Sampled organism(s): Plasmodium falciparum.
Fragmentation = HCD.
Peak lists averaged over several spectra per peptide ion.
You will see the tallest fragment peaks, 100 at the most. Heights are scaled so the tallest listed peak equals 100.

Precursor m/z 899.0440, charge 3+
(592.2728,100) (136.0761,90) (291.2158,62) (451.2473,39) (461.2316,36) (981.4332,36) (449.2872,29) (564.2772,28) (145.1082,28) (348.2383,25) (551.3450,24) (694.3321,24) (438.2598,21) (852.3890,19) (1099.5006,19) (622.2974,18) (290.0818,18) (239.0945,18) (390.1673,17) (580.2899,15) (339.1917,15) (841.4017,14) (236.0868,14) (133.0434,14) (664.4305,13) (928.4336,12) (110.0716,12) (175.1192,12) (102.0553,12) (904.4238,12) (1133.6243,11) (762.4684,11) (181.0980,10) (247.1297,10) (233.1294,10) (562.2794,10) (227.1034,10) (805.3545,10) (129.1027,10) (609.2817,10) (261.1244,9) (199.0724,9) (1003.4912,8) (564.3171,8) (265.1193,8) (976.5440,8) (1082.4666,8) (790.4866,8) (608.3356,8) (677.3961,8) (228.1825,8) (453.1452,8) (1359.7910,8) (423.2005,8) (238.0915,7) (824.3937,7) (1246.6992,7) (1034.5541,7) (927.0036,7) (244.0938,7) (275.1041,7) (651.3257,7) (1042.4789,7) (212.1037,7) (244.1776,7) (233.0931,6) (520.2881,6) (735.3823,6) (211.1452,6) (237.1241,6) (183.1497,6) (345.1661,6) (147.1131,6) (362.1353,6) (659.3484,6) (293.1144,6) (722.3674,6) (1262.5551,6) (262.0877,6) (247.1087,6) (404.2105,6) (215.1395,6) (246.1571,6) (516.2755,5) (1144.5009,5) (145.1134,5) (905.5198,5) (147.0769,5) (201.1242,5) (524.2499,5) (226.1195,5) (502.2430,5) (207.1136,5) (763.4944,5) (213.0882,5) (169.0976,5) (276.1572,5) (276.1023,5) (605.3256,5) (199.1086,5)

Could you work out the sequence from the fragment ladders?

For precursor m/z 899.0440 and charge 3+: neutral mass 2694.110 Da.

y ions: C-terminus first, starting mass water plus a proton (19.018):
y1 291.2158: +272.1980 = K(+144.10)
y 451.2473: +160.0315 = possibly C + G
y 580.2899: +129.0426 = E
y 694.3321: +114.0422 = N
y 841.4017: +147.0696 = F
y 928.4336: +87.0319 = S
y 1042.4789: +114.0453 = N
y 1099.5006: +57.0217 = G
y 1262.5551: +163.0545 = Y
The whole peptide (MH+) lies 1432.56 above the last y ion, matching a gap, left open

b series (read from the N-terminus; start 1.007, a proton):
b1 244.1776: +243.1703 = V with the terminal +144.10
b 404.2105: +160.0329 = possibly C + G
b 461.2316: +57.0211 = G
b 592.2728: +131.0412 = M
b 852.3890: +260.1162 = possibly L/I + M(+15.99), or P + Y
b 981.4332: +129.0442 = E
b 1144.5009: +163.0677 = Y

Across the two ladders, b 1144.5009 to the complement of y 1262.5551: 289.07 = possibly C + W

These steps get as far as (itraq4)-V(160.0329 Da)GM(260.1162 Da)EY(289.07 Da)YGNSFNE(160.0315 Da)K(itraq4), leaving the gaps open.

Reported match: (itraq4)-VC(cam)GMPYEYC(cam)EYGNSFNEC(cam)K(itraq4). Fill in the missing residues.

160.0329: C(cam), 160.031 by calculation
260.1162: PY, 260.116 by calculation
289.07: C(cam)E, 289.073 by calculation
160.0315: C(cam), 160.031 by calculation
Total: 2694.110 Da calculated, 2694.110 Da from the precursor.

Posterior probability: 0.99
Annotated peaks: 102.0553 immonium E | 133.0434 immonium C(cam) | 136.0761 immonium Y | 145.1082 whole tag | 233.1294 internal PY-CO | 244.0938 internal NE | 244.1776 b1 | 261.1244 internal PY | 262.0877 internal C(cam)E-CO | 265.1193 internal YE-CO | 275.1041 internal YE-H2O | 290.0818 internal C(cam)E | 291.2158 y1 | 293.1144 internal YE | 390.1673 internal PYE | 404.2105 b2 | 451.2473 y2 | 453.1452 internal EYC(cam) | 461.2316 b3 | 562.2794 y3-H2O | 564.2772 a4 | 580.2899 y3 | 592.2728 b4 | 694.3321 y4 | 824.3937 a6 | 841.4017 y5 | 852.3890 b6 | 928.4336 y6 | 981.4332 b7 | 1042.4789 y7 | 1082.4666 y8-NH3 | 1099.5006 y8 | 1144.5009 b8 | 1262.5551 y9